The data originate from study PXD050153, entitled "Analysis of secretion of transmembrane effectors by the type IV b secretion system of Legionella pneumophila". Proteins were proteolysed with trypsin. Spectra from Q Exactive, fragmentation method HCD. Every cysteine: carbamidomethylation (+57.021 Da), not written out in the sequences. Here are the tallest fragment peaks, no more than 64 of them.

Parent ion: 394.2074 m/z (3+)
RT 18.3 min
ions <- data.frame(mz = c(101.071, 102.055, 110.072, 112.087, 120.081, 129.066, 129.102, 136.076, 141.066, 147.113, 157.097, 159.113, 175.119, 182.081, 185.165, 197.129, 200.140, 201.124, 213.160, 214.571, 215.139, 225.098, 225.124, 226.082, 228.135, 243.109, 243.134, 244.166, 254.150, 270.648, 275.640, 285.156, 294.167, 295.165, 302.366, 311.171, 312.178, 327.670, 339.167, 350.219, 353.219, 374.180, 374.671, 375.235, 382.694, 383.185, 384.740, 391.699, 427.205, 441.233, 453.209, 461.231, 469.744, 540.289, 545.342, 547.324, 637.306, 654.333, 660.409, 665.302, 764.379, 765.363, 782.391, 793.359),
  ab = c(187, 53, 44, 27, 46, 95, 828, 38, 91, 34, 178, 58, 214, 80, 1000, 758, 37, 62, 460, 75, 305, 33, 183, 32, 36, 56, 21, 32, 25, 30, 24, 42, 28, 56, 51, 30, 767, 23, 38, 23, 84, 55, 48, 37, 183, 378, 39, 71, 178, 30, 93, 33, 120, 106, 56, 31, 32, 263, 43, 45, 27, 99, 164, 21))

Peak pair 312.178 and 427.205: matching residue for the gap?
Gap: 115.027 | Match: aspartate (D) | Residue mass: 115.027

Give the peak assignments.
175.12  y1 +R
312.18  y2 +H
427.21  y3 +D
540.29  y4 +L
270.65  y4(2+)
654.33  y5 +N
327.67  y5(2+)
782.39  y6 +Q
391.70  y6(2+)
441.23  y7(2+) +V
469.74  y8(2+) +G
243.13  b2 +EL
294.17  y2-H2O
637.31  y5-NH3
764.38  y6-H2O
765.36  y6-NH3
382.69  y6-H2O(2+)
383.19  y6-NH3(2+)
461.23  y8-NH3(2+)
225.12  b2-H2O
102.06  a1
215.14  a2
285.16  int(GVQ)
101.07  Imm-Q
110.07  Imm-H
112.09  Imm-R-NH3

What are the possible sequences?
ELGVQNLDHR [0.99]

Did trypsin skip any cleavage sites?
No missed cleavages.

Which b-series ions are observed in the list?
b2.

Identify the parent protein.
NADH-quinone oxidoreductase (JBJ86_04390, A0AAN5PEI8), residues 334 to 343 (other genes whose proteins hold it: 4).

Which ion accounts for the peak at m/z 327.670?
It is y5(2+) at m/z 327.670: the last 5 residues (NLDHR), charge 2+.